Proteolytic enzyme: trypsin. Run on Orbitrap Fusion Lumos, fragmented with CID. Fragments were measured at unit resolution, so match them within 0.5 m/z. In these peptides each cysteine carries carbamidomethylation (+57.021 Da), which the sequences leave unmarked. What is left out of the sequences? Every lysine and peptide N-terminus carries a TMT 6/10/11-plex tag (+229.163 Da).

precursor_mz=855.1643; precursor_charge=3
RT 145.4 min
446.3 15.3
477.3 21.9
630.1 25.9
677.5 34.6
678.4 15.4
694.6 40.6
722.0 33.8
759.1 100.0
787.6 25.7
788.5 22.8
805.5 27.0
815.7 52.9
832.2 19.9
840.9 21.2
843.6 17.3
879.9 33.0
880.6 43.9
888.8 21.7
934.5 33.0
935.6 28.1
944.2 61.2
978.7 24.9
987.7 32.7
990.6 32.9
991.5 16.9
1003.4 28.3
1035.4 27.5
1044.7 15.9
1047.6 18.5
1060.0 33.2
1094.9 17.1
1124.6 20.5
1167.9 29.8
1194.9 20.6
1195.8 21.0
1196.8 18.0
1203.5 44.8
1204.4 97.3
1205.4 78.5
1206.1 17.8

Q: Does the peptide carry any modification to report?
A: Nope.

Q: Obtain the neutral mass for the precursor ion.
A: 2562.471 Da, where the mass equals 3 times (m/z − 1.00728).

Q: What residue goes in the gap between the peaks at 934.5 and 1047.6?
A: Peak-to-peak difference 113.1; matches leucine or isoleucine (L/I), residue mass 113.1.

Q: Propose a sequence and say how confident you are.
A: SEIQTLKEEIEQSLTK - confident

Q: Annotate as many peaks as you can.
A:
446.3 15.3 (b(2))
477.3 21.9 (y(2))
630.1 25.9 (b(7)^2+)
677.5 34.6 (y(4))
678.4 15.4 (y(4) iso1)
694.6 40.6 (b(8)^2+)
722.0 33.8 (unassigned)
759.1 100.0 (b(9)^2+)
787.6 25.7 (unassigned)
788.5 22.8 (unassigned)
805.5 27.0 (y(5))
815.7 52.9 (b(10)^2+)
832.2 19.9 (y(10)^2+)
840.9 21.2 (unassigned)
843.6 17.3 (unassigned)
879.9 33.0 (b(11)^2+)
880.6 43.9 (unassigned)
888.8 21.7 (y(11)^2+)
934.5 33.0 (y(6))
935.6 28.1 (unassigned)
944.2 61.2 (b(12)^2+)
978.7 24.9 (b(13)-18^2+)
987.7 32.7 (b(13)^2+)
990.6 32.9 (unassigned)
991.5 16.9 (unassigned)
1003.4 28.3 (y(13)^2+)
1035.4 27.5 (unassigned)
1044.7 15.9 (unassigned)
1047.6 18.5 (y(7))
1060.0 33.2 (y(14)^2+)
1094.9 17.1 (b(15)^2+)
1124.6 20.5 (y(15)^2+)
1167.9 29.8 (unassigned)
1194.9 20.6 (unassigned)
1195.8 21.0 (unassigned)
1196.8 18.0 (unassigned)
1203.5 44.8 (unassigned)
1204.4 97.3 (unassigned)
1205.4 78.5 (unassigned)
1206.1 17.8 (unassigned)

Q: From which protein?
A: E3 ubiquitin/ISG15 ligase TRIM25 (TRIM25, Q14258), residues 286 to 301.

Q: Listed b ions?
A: b2, b7, b8, b9, b10, b11, b12, b13 and b15.

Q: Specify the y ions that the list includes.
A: y2, y4, y5, y6, y7, y10, y11, y13, y14 and y15.